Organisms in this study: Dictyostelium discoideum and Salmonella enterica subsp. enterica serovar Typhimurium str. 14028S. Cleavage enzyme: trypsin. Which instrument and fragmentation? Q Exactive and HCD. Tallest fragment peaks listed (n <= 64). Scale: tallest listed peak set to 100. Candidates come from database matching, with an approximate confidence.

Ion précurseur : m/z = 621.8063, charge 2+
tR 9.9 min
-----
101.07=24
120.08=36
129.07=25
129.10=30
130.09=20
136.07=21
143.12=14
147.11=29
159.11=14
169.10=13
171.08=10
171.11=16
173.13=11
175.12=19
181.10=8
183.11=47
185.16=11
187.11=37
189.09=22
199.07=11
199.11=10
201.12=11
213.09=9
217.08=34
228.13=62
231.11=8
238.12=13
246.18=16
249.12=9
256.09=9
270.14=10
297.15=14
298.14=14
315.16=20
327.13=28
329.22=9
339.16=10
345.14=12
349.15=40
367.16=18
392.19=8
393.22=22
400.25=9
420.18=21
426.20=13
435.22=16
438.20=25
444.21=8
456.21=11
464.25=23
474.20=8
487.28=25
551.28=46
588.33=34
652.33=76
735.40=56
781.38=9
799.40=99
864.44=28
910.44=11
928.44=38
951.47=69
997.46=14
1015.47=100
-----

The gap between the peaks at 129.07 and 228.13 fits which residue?
They sit 99.06 apart, and that matches valine (V) (residue mass 99.07).

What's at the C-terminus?
Lysine, symbol K.

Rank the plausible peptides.
1. GAVSEFTSAM(ox)VK, 99%

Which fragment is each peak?
  101.07 a2
  120.08 imm F
  129.07 b2
  129.10 y1-H2O
  130.09 y1-NH3
  143.12 int. AV-CO
  147.11 y1
  159.11 int. VS-CO
  169.10 int. VS-H2O
  171.08 int. TS-H2O
  171.11 int. AV
  187.11 int. VS
  189.09 int. TS
  199.07 int. SE-H2O
  217.08 int. SE
  228.13 b3
  231.11 int. FT-H2O
  246.18 y2
  249.12 int. FT
  297.15 b4-H2O
  315.16 b4
  329.22 y3-CH4SO
  393.22 y3
  400.25 y4-CH4SO
  426.20 b5-H2O
  444.21 b5
  456.21 y8-NH3 2+
  464.25 y4
  487.28 y5-CH4SO
  551.28 y5
  588.33 y6-CH4SO
  652.33 y6
  735.40 y7-CH4SO
  781.38 y7-H2O
  799.40 y7
  864.44 y8-CH4SO
  910.44 y8-H2O
  928.44 y8
  951.47 y9-CH4SO
  997.46 y9-H2O
  1015.47 y9

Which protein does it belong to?
Alkyldihydroxyacetonephosphate synthase (eapA, O96759, Dictyostelium discoideum), residues 370 to 381.

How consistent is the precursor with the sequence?
Taking 621.8054 as the calculated m/z, the error equals +1.5 ppm.

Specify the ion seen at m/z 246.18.
The m/z 246.18 peak is y2, meaning the last 2 residues (VK), charge 1+.

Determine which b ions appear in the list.
b2, b3, b4 and b5.